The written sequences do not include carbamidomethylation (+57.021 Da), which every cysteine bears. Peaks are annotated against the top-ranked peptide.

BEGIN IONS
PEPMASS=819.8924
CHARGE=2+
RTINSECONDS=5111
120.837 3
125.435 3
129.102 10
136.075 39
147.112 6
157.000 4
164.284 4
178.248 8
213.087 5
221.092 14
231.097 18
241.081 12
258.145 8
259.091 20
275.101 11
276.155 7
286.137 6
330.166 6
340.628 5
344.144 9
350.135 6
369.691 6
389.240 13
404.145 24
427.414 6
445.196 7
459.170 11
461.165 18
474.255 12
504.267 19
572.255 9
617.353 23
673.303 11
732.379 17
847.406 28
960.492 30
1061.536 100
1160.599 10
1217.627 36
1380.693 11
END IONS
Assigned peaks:
- y1-H2O, 129.10
- imm. Y, 136.08
- y1, 147.11
- internal YG, 221.09
- a2, 231.10
- b2-H2O, 241.08
- y2-H2O, 258.15
- b2, 259.09
- y2, 276.16
- internal TLD, 330.17
- internal LDD, 344.14
- internal EYG, 350.14
- y3, 389.24
- b3-H2O, 404.15
- internal TLDD, 445.20
- internal DDID, 459.17
- b4-H2O, 461.17
- y4, 504.27
- y5, 617.35
- y6, 732.38
- y7, 847.41
- y8, 960.49
- y9, 1061.54
- y10, 1160.60
- y11, 1217.63
- y12, 1380.69
Peptide: EEYGVTLDDIDLEK
Conf.: 0.99
Modified residues: none
Elemental formula: C71H111N15O29
Calculated mass: 1637.7672 Da
Bond coverage: 12 of 13
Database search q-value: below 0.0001
Measured neutral mass: 1637.770 Da

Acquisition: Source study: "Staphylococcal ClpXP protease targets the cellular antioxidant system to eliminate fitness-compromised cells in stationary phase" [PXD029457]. Sample organism: Staphylococcus aureus. Proteins were cut into peptides with trypsin. Spectrometer: Orbitrap Fusion Lumos.